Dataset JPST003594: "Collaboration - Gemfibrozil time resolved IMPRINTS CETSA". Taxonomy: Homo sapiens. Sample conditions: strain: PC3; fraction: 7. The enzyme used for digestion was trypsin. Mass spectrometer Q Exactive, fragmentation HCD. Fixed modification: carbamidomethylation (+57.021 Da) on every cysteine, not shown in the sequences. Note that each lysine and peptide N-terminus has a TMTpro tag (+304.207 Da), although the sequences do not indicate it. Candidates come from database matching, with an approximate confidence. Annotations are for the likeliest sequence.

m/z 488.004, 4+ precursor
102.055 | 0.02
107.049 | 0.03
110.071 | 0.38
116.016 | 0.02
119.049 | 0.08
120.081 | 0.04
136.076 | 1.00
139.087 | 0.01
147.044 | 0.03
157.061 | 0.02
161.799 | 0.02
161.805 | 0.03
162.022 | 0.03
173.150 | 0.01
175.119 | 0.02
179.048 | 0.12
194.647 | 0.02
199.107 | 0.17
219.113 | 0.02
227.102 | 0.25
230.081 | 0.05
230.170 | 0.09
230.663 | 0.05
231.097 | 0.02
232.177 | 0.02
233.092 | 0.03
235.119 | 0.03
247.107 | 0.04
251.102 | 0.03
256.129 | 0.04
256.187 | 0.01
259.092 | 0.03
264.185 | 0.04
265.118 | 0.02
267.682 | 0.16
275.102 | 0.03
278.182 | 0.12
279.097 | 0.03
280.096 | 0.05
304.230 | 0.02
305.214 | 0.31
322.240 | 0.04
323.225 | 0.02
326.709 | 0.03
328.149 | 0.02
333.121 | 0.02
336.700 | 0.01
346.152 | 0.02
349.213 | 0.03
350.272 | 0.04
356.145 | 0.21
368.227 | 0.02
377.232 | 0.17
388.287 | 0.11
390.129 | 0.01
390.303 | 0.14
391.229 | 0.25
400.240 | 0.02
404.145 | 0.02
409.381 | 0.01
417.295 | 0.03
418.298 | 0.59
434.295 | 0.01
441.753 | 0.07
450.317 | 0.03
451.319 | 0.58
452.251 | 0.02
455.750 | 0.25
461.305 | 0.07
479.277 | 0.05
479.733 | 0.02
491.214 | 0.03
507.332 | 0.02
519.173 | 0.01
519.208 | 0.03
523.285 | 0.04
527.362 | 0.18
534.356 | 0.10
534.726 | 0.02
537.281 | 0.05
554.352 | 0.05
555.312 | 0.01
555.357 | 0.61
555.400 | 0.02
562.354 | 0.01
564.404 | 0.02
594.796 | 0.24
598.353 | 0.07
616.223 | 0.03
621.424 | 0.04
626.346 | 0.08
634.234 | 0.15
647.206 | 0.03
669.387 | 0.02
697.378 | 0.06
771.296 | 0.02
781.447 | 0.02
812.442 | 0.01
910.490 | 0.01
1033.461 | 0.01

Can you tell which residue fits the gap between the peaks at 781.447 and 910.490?
The residue matching the gap of 129.043 is glutamate (E), residue mass 129.043.

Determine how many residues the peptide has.
10 residues.

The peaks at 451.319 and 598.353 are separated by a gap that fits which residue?
Gap 147.034: methionine (M) with oxidation, residue mass 147.035.

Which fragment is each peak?
y1: 451.319
y2: 598.353
b1: 418.298
b2: 555.357
b2++: 278.182
b3++: 326.709
b4: 781.447
b4++: 391.229
b5: 910.490
b5++: 455.750
b6++: 537.281
b7++: 594.796
y1-NH3: 434.295
y2-CH4SO: 534.356
y4-CH4SO: 812.442
a1: 390.303
a2: 527.362
PE-CO internal: 199.107
PE internal: 227.102
EE-CO internal: 231.097
HP internal: 235.119
YD-CO internal: 251.102
EE internal: 259.092
YD internal: 279.097
PEE internal: 356.145
PEEY internal: 519.208
PEEYD internal: 634.234
immonium E: 102.055
immonium H: 110.071
immonium Y: 136.076
whole tag: 305.214

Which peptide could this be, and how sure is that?
LHPEEYDYM[+15.9949]K (0.99)

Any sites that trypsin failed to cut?
None.

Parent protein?
Calumenin (CALU, O43852), residues 180 to 189.

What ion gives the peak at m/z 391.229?
The peak at m/z 391.229 is the ion b4++, which here means the first 4 residues (LHPE), charge 2+.